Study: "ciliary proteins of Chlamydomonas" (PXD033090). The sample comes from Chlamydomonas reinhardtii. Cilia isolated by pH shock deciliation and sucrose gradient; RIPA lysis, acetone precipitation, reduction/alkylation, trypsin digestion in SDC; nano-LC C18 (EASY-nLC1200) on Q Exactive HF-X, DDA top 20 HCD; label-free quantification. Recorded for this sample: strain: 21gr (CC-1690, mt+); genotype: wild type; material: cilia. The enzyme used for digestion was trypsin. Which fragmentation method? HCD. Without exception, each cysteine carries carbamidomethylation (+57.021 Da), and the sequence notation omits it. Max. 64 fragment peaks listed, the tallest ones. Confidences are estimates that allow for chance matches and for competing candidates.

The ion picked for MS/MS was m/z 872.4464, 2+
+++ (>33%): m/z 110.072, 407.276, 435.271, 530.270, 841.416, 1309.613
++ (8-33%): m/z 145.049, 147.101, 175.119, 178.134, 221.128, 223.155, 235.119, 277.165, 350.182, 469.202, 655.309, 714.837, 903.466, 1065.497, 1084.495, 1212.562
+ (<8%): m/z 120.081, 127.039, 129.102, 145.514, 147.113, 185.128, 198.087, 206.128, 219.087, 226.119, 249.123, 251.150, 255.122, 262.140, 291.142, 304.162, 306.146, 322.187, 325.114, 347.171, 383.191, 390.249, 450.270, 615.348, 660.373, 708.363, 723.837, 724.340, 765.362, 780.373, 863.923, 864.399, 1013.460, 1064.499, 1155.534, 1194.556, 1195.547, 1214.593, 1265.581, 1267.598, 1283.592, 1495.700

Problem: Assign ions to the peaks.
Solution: 175.119 = y1, 530.270 = y6, 841.416 = y9, 1013.460 = y11, 1084.495 = y12, 1155.534 = y13, 1212.562 = y14, 1309.613 = y15, 655.309 = y15^2, 723.837 = y16^2, 780.373 = y17^2, 185.128 = b2, 435.271 = b4, 660.373 = b7, 903.466 = b10, 1194.556 = y14-H2O, 1195.547 = y14-NH3, 714.837 = y16-H2O^2, 407.276 = a4, 863.923 = precursor-NH3^2, 223.155 = int LH-CO, 226.119 = int PGA, 235.119 = int HP, 251.150 = int LH, 322.187 = int ALH, 469.202 = int PGAAGD, 110.072 = imm. H, 724.340 = y16^2 isotope

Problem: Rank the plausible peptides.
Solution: LALHPGAAGDPVDSGGGPR
Chance of being right: 0.99
Lower-ranked matches: -

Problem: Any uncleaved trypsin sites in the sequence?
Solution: None present.